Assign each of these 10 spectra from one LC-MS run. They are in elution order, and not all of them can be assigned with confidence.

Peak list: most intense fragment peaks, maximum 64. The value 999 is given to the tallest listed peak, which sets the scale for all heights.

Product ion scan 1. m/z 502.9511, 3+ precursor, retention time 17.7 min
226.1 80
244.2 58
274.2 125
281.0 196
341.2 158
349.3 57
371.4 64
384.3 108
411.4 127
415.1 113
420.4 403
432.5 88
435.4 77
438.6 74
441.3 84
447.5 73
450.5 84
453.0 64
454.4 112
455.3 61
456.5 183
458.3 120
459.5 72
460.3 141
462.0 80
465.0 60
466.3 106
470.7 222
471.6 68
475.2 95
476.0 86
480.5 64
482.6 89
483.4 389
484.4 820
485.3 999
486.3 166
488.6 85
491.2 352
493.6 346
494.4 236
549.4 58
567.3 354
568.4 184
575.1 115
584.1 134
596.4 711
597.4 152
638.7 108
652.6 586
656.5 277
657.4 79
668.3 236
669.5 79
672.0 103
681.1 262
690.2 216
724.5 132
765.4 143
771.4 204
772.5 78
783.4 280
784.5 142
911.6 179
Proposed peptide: RVQVIKDTPEHGK
Probability: 0.99
Theoretical neutral mass: 1505.8314 Da
Precursor error: +0.0 ppm
Share of listed intensity explained: 41%
Bond coverage: 9 of 12
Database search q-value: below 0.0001
Explained peaks:
ion	m/z
y3	341.2
y5	567.3
y6	668.3
y7	783.4
y8	911.6
y8(2+)	456.5
b3	384.3
b4	483.4
b5	596.4
b6	724.5
b7(2+)	420.4
b10(2+)	584.1
b11(2+)	652.6
b12(2+)	681.1
y5-H2O	549.4
b4-NH3	466.3
b7-H2O(2+)	411.4
b12-H2O(2+)	672.0
b5+i	597.4
y6+i	669.5
y7+i	784.5

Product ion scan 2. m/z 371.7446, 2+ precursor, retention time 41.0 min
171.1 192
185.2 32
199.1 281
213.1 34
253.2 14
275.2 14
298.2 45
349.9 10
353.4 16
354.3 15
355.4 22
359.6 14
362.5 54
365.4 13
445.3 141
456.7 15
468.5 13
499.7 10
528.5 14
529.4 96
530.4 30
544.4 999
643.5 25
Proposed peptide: VVVGIAGK
Probability: 0.99
Theoretical neutral mass: 741.4749 Da
Precursor error: -0.3 ppm
Share of listed intensity explained: 81%
Bond coverage: 4 of 7
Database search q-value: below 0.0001
Explained peaks:
ion	m/z
y5	445.3
y6	544.4
y7	643.5
b2	199.1
b3	298.2
b4	355.4
a2	171.1

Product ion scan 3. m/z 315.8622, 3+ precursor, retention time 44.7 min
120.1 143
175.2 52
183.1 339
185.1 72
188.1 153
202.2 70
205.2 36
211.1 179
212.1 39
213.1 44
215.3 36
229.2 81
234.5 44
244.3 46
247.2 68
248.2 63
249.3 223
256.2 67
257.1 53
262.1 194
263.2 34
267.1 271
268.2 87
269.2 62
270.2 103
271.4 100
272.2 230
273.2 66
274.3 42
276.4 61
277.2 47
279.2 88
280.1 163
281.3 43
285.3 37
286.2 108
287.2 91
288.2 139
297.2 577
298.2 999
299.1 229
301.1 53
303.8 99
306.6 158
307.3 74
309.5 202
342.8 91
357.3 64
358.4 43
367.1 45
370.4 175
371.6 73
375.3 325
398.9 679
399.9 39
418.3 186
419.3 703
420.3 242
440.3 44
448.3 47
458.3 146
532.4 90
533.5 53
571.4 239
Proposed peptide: KIESLLSR
Probability: 0.90
Theoretical neutral mass: 944.5655 Da
Precursor error: -0.7 ppm
Share of listed intensity explained: 14%
Bond coverage: 5 of 7
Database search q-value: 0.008
Explained peaks:
ion	m/z
y1	175.2
y2	262.1
y3	375.3
y5(2+)	288.2
b4	458.3
b5	571.4
b5(2+)	286.2
b6(2+)	342.8

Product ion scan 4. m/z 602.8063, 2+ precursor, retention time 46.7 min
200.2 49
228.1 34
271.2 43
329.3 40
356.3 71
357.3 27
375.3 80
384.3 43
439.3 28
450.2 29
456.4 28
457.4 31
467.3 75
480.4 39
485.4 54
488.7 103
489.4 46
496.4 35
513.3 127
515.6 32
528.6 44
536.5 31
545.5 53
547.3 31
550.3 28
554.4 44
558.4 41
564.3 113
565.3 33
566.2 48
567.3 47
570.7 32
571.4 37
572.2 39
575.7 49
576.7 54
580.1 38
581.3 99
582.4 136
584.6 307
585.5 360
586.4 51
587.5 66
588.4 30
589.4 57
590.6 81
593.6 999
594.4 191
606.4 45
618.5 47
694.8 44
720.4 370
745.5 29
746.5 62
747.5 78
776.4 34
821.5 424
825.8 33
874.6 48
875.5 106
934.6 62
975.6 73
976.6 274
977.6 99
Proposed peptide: VGNLTNPYNGR
Probability: 0.90
Theoretical neutral mass: 1203.5996 Da
Precursor error: -1.3 ppm
Share of listed intensity explained: 42%
Bond coverage: 4 of 10
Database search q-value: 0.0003
Explained peaks:
ion	m/z
y5	606.4
y6	720.4
y7	821.5
y8	934.6
b3	271.2
b4	384.3
b5	485.4
y3-NH3	329.3
y5-NH3	589.4
b5-H2O	467.3
b6-H2O	581.3
b6-NH3	582.4
a4	356.3
precursor-H2O(2+)	593.6

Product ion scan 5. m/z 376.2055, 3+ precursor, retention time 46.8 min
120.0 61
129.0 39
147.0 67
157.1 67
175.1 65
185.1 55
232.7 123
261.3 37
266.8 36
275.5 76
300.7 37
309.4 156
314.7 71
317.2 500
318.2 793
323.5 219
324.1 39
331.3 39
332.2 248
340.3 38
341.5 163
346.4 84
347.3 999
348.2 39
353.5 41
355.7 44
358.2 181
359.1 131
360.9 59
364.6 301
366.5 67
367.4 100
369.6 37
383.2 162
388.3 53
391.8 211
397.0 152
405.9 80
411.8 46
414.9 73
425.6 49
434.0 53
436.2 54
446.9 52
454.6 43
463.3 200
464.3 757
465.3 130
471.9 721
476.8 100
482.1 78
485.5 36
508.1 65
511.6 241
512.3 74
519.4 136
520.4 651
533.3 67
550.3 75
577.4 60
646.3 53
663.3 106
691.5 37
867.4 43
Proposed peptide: SPNHNLFGIK
Probability: 0.99
Theoretical neutral mass: 1125.5931 Da
Precursor error: +1.4 ppm
Share of listed intensity explained: 52%
Bond coverage: 9 of 9
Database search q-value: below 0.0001
Explained peaks:
ion	m/z
y1	147.0
y3	317.2
y4	464.3
y4(2+)	232.7
y5	577.4
y6	691.5
y6(2+)	346.4
y7(2+)	414.9
y8(2+)	471.9
y9(2+)	520.4
y9(3+)	347.3
b2	185.1
b4	436.2
b5	550.3
b6	663.3
b6(2+)	332.2
b7(2+)	405.9
b8	867.4
a2	157.1
imm(F)	120.0
y4+i	465.3

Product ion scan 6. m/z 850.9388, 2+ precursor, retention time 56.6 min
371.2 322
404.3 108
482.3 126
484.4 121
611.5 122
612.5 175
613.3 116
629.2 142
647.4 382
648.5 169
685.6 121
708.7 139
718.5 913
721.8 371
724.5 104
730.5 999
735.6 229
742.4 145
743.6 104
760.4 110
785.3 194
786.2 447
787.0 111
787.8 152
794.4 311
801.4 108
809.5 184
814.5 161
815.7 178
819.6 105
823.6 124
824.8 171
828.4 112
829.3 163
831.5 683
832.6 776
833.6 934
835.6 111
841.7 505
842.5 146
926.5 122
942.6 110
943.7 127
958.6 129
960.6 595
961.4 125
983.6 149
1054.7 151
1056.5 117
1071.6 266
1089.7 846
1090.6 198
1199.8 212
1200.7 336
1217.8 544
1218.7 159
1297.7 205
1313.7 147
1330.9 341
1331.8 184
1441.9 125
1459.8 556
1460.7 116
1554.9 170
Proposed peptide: LQELQEELANEKEK
Probability: 0.99
Theoretical neutral mass: 1699.8628 Da
Precursor error: +0.1 ppm
Share of listed intensity explained: 58%
Bond coverage: 11 of 13
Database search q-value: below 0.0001
Explained peaks:
ion	m/z
y3	404.3
y5	647.4
y6	718.5
y7	831.5
y8	960.6
y9	1089.7
y10	1217.8
y11	1330.9
y12	1459.8
y12(2+)	730.5
y13(2+)	794.4
b3	371.2
b4	484.4
b5	612.5
b8	983.6
b9	1054.7
b11	1297.7
b13	1554.9
y7-NH3	814.5
y9-H2O	1071.6
y11-NH3	1313.7
b6-NH3	724.5
precursor-H2O(2+)	841.7
y5+i	648.5
y8+i	961.4
y9+i	1090.6
y10+i	1218.7
y11+i	1331.8
y12+i	1460.7

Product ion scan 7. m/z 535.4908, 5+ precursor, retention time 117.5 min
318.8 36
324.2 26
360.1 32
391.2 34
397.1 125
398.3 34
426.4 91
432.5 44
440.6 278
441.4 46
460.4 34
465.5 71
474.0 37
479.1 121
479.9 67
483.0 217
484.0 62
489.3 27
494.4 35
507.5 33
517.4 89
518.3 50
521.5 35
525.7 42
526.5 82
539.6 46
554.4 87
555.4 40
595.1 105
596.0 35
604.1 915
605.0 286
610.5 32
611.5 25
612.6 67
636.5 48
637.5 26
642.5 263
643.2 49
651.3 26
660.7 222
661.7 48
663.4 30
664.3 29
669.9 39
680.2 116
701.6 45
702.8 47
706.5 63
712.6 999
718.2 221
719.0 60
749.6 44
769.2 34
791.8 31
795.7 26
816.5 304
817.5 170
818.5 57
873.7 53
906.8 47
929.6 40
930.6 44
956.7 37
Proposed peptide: ILAAAVPLLDDFDIELTEAHHNKK
Probability: 0.99
Theoretical neutral mass: 2672.4174 Da
Precursor error: +0.1 ppm
Share of listed intensity explained: 55%
Bond coverage: 10 of 23
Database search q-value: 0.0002
Explained peaks:
ion	m/z
y4	526.5
y5	663.4
y8(2+)	483.0
y10(2+)	604.1
y11(2+)	660.7
y12(2+)	718.2
y12(3+)	479.1
y16(3+)	642.5
y17(3+)	680.2
y18(3+)	712.6
y22(3+)	816.5
b7	636.5
b8	749.6
b7+i	637.5

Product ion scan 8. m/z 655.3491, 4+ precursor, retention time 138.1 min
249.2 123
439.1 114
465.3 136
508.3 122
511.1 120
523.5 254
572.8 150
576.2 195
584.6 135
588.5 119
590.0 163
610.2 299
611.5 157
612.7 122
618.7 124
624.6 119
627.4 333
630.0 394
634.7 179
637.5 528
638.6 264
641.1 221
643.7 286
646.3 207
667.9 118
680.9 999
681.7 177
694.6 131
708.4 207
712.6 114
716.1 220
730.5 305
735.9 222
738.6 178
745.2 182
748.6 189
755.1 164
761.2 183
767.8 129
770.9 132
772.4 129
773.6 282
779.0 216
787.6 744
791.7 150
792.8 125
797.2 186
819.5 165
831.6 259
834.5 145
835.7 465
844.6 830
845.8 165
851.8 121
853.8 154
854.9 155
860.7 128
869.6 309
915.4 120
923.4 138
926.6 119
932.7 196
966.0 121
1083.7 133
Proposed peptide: VNELYEALLNVGC[Carbamidomethyl]ITRPFPTGVR
Probability: 0.90
Theoretical neutral mass: 2617.3686 Da
Precursor error: -0.5 ppm
Share of listed intensity explained: 25%
Bond coverage: 8 of 22
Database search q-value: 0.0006
Explained peaks:
ion	m/z
y7	773.6
y12(2+)	680.9
y13(2+)	730.5
y14(2+)	787.6
b6	748.6
b7	819.5
b8	932.7
b11(2+)	630.0
b13(2+)	738.6

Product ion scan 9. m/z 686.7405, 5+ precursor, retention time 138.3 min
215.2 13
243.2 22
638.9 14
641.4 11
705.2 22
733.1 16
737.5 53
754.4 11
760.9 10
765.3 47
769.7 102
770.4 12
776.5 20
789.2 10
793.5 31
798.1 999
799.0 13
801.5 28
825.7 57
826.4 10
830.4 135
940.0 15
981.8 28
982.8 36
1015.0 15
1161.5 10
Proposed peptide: LELEEANDKLANINDKLDDMYDLIEHEVK
Probability: 0.60
Runners-up: other (0.40)
Explained peaks:
ion	m/z
b2	243.2
y6-NH3	737.5

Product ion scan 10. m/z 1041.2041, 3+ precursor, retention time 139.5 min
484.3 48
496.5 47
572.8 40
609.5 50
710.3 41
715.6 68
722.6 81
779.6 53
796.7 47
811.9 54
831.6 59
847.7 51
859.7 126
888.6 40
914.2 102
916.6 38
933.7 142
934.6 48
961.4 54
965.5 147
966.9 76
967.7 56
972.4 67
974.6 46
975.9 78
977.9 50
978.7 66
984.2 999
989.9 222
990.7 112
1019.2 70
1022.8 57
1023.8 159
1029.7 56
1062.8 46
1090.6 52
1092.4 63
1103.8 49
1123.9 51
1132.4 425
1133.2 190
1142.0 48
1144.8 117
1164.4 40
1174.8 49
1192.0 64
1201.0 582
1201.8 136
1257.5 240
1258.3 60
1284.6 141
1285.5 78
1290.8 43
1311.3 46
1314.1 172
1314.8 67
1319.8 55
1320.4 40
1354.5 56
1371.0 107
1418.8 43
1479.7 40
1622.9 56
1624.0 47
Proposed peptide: GDPIILLHGLDGNLAGFEDLQHQLASSYK
Probability: 0.99
Theoretical neutral mass: 3120.5880 Da
Precursor error: +0.8 ppm
Share of listed intensity explained: 64%
Bond coverage: 18 of 28
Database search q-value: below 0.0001
Explained peaks:
ion	m/z
y4	484.3
y7	796.7
y8	933.7
y10	1174.8
y12	1418.8
y14	1622.9
y15(2+)	847.7
y17(2+)	961.4
y18(2+)	989.9
y20(2+)	1103.8
y21(2+)	1132.4
y22(2+)	1201.0
y23(2+)	1257.5
y24(2+)	1314.1
y25(3+)	914.2
y27(3+)	984.2
b5	496.5
b6	609.5
b7	722.6
b8	859.7
b10	1029.7
b11	1144.8
b19(2+)	974.6
b24(2+)	1284.6
b25(2+)	1319.8
b19-H2O(2+)	965.5
y8+i	934.6
y14+i	1624.0

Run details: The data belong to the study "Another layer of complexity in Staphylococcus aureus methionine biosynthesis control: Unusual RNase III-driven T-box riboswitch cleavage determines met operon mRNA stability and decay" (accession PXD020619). The sample comes from Staphylococcus aureus subsp. aureus str. Newman. The digest was prepared with trypsin. MS2 fragmentation method: CID. Fragment m/z values are accurate only to about 0.5.